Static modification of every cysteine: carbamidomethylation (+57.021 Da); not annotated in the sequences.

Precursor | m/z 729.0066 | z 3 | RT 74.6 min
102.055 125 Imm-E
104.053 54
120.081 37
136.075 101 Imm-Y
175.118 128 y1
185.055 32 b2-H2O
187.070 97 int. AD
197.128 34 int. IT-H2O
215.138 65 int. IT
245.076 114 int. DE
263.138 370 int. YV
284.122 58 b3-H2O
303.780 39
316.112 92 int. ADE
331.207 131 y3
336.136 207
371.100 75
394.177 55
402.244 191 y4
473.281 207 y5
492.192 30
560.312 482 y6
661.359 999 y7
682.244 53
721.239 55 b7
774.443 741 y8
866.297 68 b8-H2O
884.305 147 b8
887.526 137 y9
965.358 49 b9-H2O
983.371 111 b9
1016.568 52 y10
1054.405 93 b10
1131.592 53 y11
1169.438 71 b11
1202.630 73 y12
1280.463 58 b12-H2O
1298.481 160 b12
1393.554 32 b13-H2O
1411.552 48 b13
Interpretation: N(+0.98)SVGSDCYVADEIITSAAGVR - 0.99
Modifications: deamidation on N1
Chemical formula: C90H145N25O36S
Calculated mass: 2184.0005 Da
Backbone bonds with an ion: 13 of 20
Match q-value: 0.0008
Observed mass: 2183.998 Da
Residues the ladder does not order: N1-C7, G19-V20

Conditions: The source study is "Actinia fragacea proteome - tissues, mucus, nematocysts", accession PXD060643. The material is from Actinia fragacea. Sample conditions: extract: SDT buffer protein extract, trypsin digest. Protease used: trypsin. Measured on Q Exactive HF (HCD).